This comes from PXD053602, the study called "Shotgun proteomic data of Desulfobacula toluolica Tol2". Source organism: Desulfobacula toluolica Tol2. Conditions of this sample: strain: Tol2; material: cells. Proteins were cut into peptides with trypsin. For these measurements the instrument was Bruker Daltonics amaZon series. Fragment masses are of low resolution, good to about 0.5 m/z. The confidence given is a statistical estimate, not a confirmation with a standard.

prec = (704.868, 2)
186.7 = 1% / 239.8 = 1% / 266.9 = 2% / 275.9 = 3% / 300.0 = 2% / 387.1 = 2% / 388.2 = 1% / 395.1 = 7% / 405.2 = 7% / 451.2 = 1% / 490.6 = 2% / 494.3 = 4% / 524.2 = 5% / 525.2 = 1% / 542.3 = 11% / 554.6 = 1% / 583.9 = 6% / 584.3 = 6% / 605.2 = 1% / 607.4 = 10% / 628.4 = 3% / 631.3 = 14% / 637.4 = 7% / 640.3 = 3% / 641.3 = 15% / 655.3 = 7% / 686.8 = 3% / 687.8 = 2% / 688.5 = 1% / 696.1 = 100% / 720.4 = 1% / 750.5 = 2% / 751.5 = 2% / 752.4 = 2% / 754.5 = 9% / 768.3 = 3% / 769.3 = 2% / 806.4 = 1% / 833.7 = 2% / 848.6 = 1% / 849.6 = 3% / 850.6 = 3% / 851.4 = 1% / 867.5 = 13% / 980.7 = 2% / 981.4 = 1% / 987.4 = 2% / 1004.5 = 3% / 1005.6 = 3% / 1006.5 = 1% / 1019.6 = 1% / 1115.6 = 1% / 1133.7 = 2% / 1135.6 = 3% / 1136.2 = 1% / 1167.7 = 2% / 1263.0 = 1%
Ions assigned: 405.2 y3; 542.3 y4 or b5; 583.9 y10^2+; 631.3 b11^2+ or y11-18^2+; 637.4 b6-18; 640.3 y11^2+; 641.3 y5; 655.3 b6; 696.1 precursor-18^2+; 750.5 b7-18; 754.5 y6; 768.3 b7; 867.5 b8 or y7; 980.7 y8; 1004.5 b9
Top candidate: EIGELLIVHEKE (high, 99%)
Mods: none; Elemental formula: C63H105N15O21; Bonds covered: 6 of 11; Source protein: Pal: predicted phenylalanine ammonia-lyase (pal, K0N7R8); Position in protein: 529-540; Order taken from the database: G3-E4, V8-H9, E10-E12